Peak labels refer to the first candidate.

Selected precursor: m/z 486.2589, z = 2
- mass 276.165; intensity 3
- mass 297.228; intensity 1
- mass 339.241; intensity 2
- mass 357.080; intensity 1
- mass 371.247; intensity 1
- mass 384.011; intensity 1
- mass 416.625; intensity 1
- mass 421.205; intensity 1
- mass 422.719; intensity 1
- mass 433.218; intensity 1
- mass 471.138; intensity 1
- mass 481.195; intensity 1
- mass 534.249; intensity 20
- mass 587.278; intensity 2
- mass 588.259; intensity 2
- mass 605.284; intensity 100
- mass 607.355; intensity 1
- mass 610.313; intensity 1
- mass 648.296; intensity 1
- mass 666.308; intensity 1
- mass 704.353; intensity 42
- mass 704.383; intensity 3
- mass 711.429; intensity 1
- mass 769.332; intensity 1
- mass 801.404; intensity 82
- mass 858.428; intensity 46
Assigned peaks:
mz,ion
276.165,y2 +TR
534.249,y4 +EE
605.284,y5 +A
704.353,y6 +V
801.404,y7 +P
858.428,y8 +G
587.278,y5-H2O
588.259,y5-NH3
421.205,y8-NH3^2+
First choice: LGPVAEETR
P(correct): 99%
Calculated monoisotopic mass: 970.5084 Da; Matched intensity: 93%; Backbone bonds with an ion: 6 of 8; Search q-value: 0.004; Measured neutral mass: 970.503 Da; Peptide ends: one end was not made by the enzyme; Order not shown by the fragments: T8-R9

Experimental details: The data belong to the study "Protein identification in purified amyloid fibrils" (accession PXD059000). Sampled organism(s): Mus musculus. Heart amyloid fibrils purified by homogenization, collagenase/DNase digestion and water extraction; urea denaturation, FASP trypsin digestion; 250 ng peptides on nanoElute2 PepSep C18, 30 min gradient, timsTOF Pro 2 DDA-PASEF. The sample: health: AL amyloidosis; material: heart; extract: purified amyloid fibrils. Digestion: trypsin. Instrument used: timsTOF Pro 2.